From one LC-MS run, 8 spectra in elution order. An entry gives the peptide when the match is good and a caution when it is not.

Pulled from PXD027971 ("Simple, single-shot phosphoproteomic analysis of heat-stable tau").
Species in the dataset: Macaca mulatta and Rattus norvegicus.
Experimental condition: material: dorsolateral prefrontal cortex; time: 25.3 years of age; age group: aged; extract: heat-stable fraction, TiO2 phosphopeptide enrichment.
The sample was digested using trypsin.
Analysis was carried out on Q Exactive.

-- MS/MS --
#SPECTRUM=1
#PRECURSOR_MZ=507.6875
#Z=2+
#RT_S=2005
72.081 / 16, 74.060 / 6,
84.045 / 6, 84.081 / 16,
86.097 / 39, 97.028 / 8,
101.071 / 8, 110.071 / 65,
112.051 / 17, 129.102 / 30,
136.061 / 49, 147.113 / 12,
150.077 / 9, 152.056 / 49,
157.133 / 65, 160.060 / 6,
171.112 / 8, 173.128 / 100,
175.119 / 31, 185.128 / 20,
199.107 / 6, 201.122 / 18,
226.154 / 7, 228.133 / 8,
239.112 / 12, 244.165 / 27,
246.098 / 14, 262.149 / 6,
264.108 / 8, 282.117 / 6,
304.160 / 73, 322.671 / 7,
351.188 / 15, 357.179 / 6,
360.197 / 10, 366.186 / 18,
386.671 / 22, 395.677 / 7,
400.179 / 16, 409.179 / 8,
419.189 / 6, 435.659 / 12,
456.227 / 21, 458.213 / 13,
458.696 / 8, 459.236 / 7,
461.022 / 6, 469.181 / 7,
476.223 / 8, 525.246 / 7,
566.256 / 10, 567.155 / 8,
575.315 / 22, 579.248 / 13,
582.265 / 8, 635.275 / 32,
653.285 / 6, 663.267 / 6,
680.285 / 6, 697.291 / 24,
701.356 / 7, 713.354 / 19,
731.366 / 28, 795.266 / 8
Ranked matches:
1) GSHS(+79.97)FDER	high
Formula: C38H56N13O18P | Calculated mass: 1013.3604 Da | Intensity explained: 25% | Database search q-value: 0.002 | Order not shown by the fragments: G1-S2
Peak labels:
84.045,Imm-E-H2O
110.071,Imm-H
175.119,y1
264.108,b3-H2O
282.117,b3
304.160,y2
386.671,y6-H3PO4^2+
419.189,y3
435.659,y6^2+
458.696,prec-H3PO4^2+
566.256,y4
567.155,internal-HS(+79.97)FD
635.275,y5-H3PO4

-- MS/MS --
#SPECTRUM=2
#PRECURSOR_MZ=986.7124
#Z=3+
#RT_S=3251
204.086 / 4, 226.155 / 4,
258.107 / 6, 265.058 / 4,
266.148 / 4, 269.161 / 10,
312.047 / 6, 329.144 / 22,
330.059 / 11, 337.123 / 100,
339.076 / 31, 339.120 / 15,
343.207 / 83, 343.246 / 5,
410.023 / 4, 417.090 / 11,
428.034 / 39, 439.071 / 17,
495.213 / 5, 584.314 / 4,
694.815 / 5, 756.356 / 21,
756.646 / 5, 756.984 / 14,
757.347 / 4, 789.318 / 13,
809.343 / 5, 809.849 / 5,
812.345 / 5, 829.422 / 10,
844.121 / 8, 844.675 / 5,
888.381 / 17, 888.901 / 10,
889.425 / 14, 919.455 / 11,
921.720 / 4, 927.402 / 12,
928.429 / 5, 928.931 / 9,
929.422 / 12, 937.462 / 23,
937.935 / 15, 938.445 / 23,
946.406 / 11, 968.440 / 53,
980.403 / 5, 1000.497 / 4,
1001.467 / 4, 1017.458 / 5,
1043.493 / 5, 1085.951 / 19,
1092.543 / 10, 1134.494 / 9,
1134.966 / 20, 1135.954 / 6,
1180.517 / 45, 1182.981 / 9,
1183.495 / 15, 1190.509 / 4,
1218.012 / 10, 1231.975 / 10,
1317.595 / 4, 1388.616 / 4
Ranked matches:
1) AEQPS(+79.97)PPNS(+79.97)DSGQDAHPDPDSNPDPAR	fairly high
Formula: C113H170N36O54P2 | Calculated mass: 2957.1138 Da | Intensity explained: 33% | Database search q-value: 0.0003 | Order not shown by the fragments: A1-Q3, P4-D10, S11-D14, P17-D18, P19-D20, S21-D24, P25-R27
Peak labels:
329.144,b3
343.207,y3
495.213,b5-H3PO4
694.815,y13^2+
756.356,y7
888.381,y17^2+
968.440,y9
980.403,y19-H3PO4^2+
1085.951,y21-H3PO4^2+
1134.494,y22-H3PO4^2+
1180.517,y11
1317.595,y12
1388.616,y13

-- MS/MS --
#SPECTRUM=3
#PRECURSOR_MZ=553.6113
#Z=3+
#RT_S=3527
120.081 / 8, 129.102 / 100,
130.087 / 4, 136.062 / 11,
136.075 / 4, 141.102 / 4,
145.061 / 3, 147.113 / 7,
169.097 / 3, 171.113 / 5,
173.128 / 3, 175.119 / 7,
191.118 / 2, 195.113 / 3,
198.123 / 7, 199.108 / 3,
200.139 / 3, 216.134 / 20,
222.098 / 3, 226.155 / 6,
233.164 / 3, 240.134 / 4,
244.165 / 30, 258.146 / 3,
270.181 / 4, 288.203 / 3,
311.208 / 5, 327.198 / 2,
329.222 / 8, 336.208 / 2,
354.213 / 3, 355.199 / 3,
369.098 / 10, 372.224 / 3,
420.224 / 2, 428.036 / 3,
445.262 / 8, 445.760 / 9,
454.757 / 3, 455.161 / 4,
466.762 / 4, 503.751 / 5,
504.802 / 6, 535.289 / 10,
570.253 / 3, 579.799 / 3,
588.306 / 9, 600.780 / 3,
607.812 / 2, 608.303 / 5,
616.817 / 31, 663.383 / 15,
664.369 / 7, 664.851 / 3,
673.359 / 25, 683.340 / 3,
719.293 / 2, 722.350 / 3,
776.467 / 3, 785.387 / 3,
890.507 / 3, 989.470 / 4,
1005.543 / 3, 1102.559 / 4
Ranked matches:
1) SKIGS(+79.97)TDNIKYQPK	medium
2) SKIGST(+79.97)DNIKYQPK	very low
These differ only in where the modification sits.
Peak labels (top candidate):
129.102,y1-H2O
130.087,y1-NH3
136.075,Imm-Y
147.113,y1
171.113,internal-IG
198.123,b2-H2O
199.108,b2-NH3
216.134,b2
226.155,y2-H2O
244.165,y2
311.208,b3-H2O
329.222,b3
354.213,y3-H2O
355.199,y3-NH3
372.224,y3
420.224,internal-KYQ
445.760,y7^2+
535.289,y4
588.306,y10-H3PO4^2+
616.817,y11-H3PO4^2+
663.383,y5
673.359,y12-H3PO4^2+
722.350,y12^2+
776.467,y6
785.387,b8-H3PO4
890.507,y7
1005.543,y8

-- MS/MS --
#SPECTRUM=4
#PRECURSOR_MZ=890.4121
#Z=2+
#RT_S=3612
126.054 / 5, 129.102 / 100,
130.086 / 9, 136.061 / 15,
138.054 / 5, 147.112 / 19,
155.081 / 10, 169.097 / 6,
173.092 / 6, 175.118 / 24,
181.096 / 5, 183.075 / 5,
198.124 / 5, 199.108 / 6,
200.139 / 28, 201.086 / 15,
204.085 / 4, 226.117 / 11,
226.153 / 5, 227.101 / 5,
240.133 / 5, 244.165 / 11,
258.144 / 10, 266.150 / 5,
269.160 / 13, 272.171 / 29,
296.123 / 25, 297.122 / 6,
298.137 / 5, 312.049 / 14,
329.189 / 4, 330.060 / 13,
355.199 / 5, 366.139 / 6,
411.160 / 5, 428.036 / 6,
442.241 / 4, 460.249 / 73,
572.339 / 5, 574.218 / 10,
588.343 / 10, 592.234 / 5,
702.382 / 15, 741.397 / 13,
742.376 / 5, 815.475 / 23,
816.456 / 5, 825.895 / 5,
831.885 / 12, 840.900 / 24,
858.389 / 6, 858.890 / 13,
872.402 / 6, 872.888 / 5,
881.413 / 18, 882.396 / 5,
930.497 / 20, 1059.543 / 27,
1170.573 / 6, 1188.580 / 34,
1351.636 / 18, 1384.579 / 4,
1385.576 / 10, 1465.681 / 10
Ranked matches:
1) EANNYEEDLNKPTSR	high
Formula: C73H114N22O30 | Calculated mass: 1778.8071 Da | Intensity explained: 42% | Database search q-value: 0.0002 | Order not shown by the fragments: P12-S14
Peak labels:
173.092,a2
175.118,y1
181.096,internal-PT-H2O
183.075,b2-H2O
199.108,internal-PT
201.086,b2
226.153,internal-KP
297.122,b3-H2O
411.160,b4-H2O
442.241,y4-H2O
460.249,y4
574.218,b5-H2O
588.343,y5
592.234,b5
702.382,y6
815.475,y7
825.895,y14^2+
881.413,prec-H2O^2+
930.497,y8
1059.543,y9
1170.573,y10-H2O
1188.580,y10
1351.636,y11
1465.681,y12

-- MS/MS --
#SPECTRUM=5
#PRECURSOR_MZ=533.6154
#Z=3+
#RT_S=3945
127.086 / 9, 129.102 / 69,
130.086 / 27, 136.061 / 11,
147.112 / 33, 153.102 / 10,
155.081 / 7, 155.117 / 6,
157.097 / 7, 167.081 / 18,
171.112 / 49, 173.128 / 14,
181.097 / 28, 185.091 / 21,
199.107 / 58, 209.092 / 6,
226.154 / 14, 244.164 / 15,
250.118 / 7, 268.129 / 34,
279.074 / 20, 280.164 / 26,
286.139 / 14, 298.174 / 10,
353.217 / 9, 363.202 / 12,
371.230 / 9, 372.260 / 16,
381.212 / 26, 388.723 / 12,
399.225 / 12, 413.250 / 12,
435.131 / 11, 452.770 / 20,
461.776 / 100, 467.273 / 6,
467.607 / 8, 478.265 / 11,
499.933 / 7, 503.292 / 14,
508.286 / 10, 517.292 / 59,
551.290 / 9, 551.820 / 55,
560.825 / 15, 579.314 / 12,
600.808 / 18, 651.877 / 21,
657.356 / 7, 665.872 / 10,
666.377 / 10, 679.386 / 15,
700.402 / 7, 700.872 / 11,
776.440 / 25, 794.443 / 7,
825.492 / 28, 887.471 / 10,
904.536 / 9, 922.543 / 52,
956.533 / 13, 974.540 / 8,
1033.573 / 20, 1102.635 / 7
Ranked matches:
1) TPSLPT(+79.97)PPAREPKK	high
Formula: C68H116N19O23P | Calculated mass: 1597.8229 Da | Intensity explained: 73% | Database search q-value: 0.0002 | Order not shown by the fragments: P5-T6, P8-E11, P12-K13
Peak labels:
129.102,y1-H2O
130.086,y1-NH3
147.112,y1
157.097,internal-PS-CO
167.081,internal-PS-H2O
171.112,a2
181.097,b2-H2O
185.091,internal-PS
199.107,b2
226.154,internal-PK
268.129,b3-H2O
279.074,internal-PT(+79.97)
280.164,internal-PSL-H2O
286.139,b3
298.174,internal-PSL
371.230,a4
372.260,y3
381.212,b4-H2O
399.225,b4
413.250,y7^2+
452.770,y8-H2O^2+
461.776,y8^2+
478.265,b5-H2O
499.933,y13^3+
503.292,y9-H3PO4^2+
551.290,internal-PPARE
551.820,y10-H3PO4^2+
579.314,b6-H3PO4
600.808,y10^2+
651.877,y12-H3PO4^2+
657.356,y11^2+
679.386,internal-PAREPK
700.402,y13-H3PO4^2+
700.872,y12^2+
825.492,y7
904.536,y8-H2O
922.543,y8
1102.635,y10-H3PO4

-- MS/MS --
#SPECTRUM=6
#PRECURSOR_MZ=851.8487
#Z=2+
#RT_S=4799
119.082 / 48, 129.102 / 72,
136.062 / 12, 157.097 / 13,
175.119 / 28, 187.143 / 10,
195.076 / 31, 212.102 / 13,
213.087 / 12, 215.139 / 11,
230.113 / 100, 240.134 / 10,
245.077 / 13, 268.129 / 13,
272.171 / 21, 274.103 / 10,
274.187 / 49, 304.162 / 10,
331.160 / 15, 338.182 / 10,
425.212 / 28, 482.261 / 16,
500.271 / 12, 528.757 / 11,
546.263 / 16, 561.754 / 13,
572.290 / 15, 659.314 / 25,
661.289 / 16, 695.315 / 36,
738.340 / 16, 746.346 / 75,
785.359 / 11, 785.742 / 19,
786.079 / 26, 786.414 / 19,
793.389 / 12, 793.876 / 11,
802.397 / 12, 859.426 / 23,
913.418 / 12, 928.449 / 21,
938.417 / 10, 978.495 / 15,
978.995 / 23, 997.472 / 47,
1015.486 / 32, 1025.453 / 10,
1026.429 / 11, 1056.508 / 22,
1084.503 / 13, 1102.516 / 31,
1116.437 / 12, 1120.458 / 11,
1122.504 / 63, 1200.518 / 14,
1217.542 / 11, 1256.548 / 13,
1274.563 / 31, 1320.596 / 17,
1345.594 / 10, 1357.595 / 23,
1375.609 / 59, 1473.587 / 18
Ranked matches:
1) TQTGDSSS(+79.97)ISSFSYR	high
Formula: C67H104N19O31P | Calculated mass: 1701.6883 Da | Intensity explained: 38% | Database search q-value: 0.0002 | Order not shown by the fragments: T1-Q2, G4-S7, S11-F12
Peak labels:
175.119,y1
212.102,b2-H2O
213.087,b2-NH3
230.113,b2
274.103,internal-TGD
331.160,b3
338.182,y2
425.212,y3
659.314,y5
746.346,y6
859.426,y7
928.449,y8-H3PO4
1015.486,y9-H3PO4
1026.429,y8
1102.516,y10-H3PO4
1217.542,y11-H3PO4
1274.563,y12-H3PO4
1375.609,y13-H3PO4
1473.587,y13

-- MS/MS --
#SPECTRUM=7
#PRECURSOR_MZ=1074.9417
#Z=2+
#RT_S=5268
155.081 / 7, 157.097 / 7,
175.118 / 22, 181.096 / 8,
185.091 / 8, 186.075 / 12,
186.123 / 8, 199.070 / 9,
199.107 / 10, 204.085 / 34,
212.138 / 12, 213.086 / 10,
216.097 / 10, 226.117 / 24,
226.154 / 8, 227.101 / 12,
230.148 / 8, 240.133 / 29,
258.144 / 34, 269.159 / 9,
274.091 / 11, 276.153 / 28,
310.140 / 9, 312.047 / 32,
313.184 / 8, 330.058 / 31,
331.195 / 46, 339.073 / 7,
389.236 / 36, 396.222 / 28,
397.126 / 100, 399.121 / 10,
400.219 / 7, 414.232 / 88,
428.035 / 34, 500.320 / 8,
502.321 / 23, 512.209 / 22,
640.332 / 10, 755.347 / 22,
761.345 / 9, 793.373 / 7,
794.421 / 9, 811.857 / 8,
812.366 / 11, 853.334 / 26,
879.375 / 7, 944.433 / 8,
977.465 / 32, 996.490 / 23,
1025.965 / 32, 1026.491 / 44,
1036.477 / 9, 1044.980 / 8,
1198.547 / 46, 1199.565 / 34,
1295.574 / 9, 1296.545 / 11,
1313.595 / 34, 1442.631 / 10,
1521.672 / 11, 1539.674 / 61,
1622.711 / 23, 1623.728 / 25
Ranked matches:
1) TTKT(+79.97)PEDGDYS(+79.97)YEIIEK	fairly high
Formula: C87H135N19O40P2 | Calculated mass: 2147.8589 Da | Intensity explained: 46% | Order not shown by the fragments: T1-K3, P5-D7, G8-S11, Y12-E13, E16-K17
Peak labels:
185.091,b2-H2O
199.107,internal-PE-CO
212.138,internal-TK-H2O
227.101,internal-PE
230.148,internal-TK
258.144,y2-H2O
276.153,y2
313.184,b3-H2O
331.195,b3
389.236,y3
414.232,b4-H3PO4
502.321,y4
512.209,b4
640.332,b6-H3PO4
755.347,b7-H3PO4
794.421,y6
812.366,b8-H3PO4
853.334,b7
1026.491,y8-H3PO4
1198.547,y10-H3PO4
1296.545,y10
1313.595,y11-H3PO4
1442.631,y12-H3PO4
1539.674,y13-H3PO4

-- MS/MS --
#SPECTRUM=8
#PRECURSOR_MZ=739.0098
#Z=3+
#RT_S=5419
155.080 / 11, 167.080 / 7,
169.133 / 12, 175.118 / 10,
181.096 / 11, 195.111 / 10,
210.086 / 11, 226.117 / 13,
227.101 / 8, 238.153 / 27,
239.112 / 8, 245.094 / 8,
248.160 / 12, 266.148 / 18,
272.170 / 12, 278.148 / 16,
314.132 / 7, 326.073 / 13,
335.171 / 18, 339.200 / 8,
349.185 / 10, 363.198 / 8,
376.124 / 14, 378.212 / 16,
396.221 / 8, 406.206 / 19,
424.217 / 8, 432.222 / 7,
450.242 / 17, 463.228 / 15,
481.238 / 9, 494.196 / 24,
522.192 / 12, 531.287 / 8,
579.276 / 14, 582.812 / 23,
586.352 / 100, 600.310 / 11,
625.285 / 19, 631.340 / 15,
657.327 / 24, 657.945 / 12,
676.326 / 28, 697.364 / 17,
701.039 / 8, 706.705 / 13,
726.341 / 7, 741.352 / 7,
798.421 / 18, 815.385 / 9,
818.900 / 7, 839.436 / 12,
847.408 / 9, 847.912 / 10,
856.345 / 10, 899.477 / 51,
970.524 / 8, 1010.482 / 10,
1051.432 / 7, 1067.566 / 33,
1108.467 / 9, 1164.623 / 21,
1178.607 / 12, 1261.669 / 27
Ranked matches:
1) GTS(+79.97)PVGPPT(+79.97)PPPAPTDPQLTK	fairly high
2) GT(+79.97)SPVGPPT(+79.97)PPPAPTDPQLTK	very low
These differ only in where the modification sits.
Formula: C92H149N23O36P2 | Calculated mass: 2214.0011 Da | Intensity explained: 53% | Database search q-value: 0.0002 | Order not shown by the fragments: G1-S3, P4-V5, P7-T9, P12-A13, P14-D16, P17-L19, T20-K21
Peak labels (top candidate):
155.080,internal-GP
195.111,internal-PP
226.117,internal-PQ
248.160,y2
266.148,internal-PPA
314.132,internal-PTD
326.073,b3
339.200,internal-PQL
363.198,internal-PPPA
376.124,internal-PPT(+79.97)
424.217,b5-H3PO4
450.242,y8^2+
481.238,b6-H3PO4
494.196,a5
522.192,b5
579.276,internal-PPAPTD
582.812,y11^2+
586.352,y5
631.340,y12^2+
798.421,y16-H3PO4^2+
818.900,y15^2+
847.408,y16^2+
847.912,y16^2+ iso1
899.477,y8
1067.566,y10
1164.623,y11
1261.669,y12